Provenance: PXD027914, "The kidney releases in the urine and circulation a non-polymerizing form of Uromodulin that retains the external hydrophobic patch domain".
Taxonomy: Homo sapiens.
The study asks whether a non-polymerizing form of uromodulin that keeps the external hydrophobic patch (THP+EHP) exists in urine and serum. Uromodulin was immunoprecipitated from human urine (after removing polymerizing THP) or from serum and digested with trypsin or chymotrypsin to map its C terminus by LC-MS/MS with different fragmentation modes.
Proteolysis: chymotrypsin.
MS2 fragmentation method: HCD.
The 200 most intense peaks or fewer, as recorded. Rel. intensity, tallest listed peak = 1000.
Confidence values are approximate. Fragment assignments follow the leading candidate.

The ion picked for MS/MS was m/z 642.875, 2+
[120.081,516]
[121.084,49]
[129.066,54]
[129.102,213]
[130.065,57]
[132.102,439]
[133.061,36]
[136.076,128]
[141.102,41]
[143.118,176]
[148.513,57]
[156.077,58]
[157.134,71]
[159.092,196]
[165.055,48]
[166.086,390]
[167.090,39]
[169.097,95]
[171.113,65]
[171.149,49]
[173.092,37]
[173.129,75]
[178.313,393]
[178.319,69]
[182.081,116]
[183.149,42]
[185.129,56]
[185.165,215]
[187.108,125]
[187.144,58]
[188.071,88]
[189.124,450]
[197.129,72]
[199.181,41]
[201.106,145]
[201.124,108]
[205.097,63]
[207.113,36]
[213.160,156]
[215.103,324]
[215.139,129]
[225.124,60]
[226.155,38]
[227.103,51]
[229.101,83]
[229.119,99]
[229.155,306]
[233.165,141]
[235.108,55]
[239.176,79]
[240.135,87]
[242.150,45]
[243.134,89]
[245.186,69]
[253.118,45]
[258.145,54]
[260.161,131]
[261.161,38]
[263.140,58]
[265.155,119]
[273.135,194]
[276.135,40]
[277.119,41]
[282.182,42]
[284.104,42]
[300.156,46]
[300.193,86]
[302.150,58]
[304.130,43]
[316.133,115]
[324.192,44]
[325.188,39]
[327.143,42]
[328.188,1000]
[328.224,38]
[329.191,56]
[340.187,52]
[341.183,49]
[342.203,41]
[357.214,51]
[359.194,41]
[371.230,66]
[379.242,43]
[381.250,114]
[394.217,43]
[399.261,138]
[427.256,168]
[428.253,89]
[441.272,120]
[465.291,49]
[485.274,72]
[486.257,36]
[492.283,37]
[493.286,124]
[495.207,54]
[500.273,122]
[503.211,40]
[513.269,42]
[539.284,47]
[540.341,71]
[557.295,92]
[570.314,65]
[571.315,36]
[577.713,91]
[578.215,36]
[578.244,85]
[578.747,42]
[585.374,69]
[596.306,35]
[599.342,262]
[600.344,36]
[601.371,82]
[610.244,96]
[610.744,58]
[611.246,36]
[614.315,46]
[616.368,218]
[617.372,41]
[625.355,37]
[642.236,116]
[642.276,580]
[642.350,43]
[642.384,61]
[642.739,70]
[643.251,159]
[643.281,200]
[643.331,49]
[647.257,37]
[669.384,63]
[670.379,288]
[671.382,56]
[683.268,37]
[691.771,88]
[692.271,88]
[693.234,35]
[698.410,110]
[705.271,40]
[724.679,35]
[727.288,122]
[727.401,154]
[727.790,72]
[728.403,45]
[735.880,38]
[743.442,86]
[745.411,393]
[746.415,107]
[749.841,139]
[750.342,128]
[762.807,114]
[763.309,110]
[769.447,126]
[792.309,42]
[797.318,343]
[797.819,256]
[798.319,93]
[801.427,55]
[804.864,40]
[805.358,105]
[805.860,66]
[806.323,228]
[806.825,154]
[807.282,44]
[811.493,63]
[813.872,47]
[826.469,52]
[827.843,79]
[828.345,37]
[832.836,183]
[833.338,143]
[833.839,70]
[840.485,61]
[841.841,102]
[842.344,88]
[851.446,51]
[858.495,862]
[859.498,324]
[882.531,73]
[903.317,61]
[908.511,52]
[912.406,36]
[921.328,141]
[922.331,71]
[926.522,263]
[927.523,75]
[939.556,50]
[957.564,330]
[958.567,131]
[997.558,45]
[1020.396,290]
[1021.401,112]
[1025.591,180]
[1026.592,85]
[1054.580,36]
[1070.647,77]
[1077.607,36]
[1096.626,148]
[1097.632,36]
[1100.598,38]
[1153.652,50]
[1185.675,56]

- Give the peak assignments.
  132.102 y1 | 171.113 y2-H2O | 187.108 a2 | 189.124 y2 | 215.103 b2 | 242.150 y3-H2O | 260.161 y3 | 300.156 EVA internal | 300.193 a3 | 324.192 VLE-H2O internal | 328.188 b3 | 329.191 b3 iso1 | 342.203 VLE internal | 357.214 KEV internal | 371.230 LEK internal | 399.261 a4 | 427.256 b4 | 428.253 KEVA internal | 441.272 DLVL internal | 486.257 EKEV internal | 500.273 LEKE internal | 540.341 b5 | 599.342 y6-NH3 | 600.344 y6-NH3 iso1 | 616.368 y6 | 617.372 y6 iso1 | 669.384 b6 | 727.401 y7-H2O | 728.403 y7-H2O iso1 | 745.411 y7 | 746.415 y7 iso1 | 840.485 y8-H2O | 858.495 y8 | 859.498 y8 iso1 | 908.511 b8-H2O | 926.522 b8 | 927.523 b8 iso1 | 939.556 y9-H2O | 957.564 y9 | 958.567 y9 iso1 | 1025.591 b9 | 1026.592 b9 iso1 | 1070.647 y10 | 1096.626 b10 | 1097.632 b10 iso1 | 1153.652 b11 | 1185.675 y11

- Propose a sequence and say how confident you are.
  VDLVLEKEVAGL
Probability correct: 99%

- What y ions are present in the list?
  y1, y2, y3, y6, y7, y8, y9, y10 and y11.

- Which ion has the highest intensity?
  m/z 328.188 is b3: the first 3 residues (VDL), charge 1+.

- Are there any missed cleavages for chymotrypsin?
  2, located after L3 and L5.

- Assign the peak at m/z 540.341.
  Ion: b5. m/z: 540.341. Corresponds to the first 5 residues (VDLVL), charge 1+.